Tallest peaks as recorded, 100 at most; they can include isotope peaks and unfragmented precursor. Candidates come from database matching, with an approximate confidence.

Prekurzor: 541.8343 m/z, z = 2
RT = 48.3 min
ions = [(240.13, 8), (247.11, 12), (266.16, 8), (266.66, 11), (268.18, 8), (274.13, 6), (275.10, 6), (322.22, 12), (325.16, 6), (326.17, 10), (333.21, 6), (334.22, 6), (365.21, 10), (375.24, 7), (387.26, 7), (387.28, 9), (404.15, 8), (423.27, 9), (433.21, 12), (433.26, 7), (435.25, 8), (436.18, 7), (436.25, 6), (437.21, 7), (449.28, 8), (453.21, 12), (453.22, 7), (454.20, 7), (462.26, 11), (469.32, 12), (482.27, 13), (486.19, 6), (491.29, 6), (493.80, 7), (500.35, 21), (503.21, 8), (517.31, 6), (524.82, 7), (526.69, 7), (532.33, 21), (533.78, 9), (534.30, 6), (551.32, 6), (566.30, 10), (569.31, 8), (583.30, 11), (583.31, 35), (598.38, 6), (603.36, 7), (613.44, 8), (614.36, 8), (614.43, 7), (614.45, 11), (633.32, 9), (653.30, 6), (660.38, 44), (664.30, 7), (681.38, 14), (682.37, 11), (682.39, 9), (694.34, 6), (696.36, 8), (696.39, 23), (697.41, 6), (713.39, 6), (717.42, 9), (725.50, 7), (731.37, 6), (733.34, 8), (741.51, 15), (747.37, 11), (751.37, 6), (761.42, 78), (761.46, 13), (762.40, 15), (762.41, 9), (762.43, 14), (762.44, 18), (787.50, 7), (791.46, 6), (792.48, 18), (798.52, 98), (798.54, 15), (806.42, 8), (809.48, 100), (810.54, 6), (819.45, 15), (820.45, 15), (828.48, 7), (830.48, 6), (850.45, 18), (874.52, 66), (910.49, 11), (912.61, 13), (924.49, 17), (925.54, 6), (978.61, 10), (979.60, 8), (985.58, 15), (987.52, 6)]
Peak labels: y3 387.28, y4 500.35, y5 613.44, y6 741.51, y7 798.52, b6 583.31, b7 696.39, b8 809.48, b4-17 325.16, b5-17 453.21, b6-17 566.30, b8-18 791.46, b8-17 792.48
Shortlist:
1. NGIGQLLLVR: very high, 99%
Modified residues: none
Formula: C48H87N15O13
Theoretical neutral mass: 1081.6608 Da
Mass error: -6.2 ppm
Explained intensity: 27%
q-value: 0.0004
Protein: RHS repeat-associated core domain-containing protein (D1632_15395, A0A3M7L9P9)
Protein's organism: Chryseobacterium nematophagum
Order not shown by the fragments: N1-I3, V9-R10

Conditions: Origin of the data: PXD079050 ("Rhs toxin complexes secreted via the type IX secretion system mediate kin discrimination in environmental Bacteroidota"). Source species: Chryseobacterium nematophagum. Sample conditions: material: culture supernatant (secreted proteins); genotype: wild type; time: overnight culture; extract: TCA precipitation. Peptides were generated by digestion with trypsin. The instrument in this experiment was timsTOF HT.